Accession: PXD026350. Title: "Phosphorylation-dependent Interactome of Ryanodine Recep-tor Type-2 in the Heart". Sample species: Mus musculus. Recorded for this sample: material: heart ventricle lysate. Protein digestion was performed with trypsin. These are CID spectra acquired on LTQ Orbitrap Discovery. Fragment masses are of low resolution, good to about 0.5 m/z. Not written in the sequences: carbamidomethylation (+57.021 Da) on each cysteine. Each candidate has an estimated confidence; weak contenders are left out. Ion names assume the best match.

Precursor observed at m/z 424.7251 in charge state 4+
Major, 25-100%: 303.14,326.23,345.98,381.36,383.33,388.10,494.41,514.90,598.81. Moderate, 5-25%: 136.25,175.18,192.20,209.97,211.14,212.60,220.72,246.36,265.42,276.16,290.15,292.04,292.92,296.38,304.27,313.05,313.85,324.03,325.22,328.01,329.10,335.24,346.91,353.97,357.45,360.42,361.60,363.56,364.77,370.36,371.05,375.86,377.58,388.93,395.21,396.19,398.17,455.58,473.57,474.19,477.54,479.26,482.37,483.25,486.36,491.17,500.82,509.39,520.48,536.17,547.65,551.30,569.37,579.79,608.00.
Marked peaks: -
Call: unassigned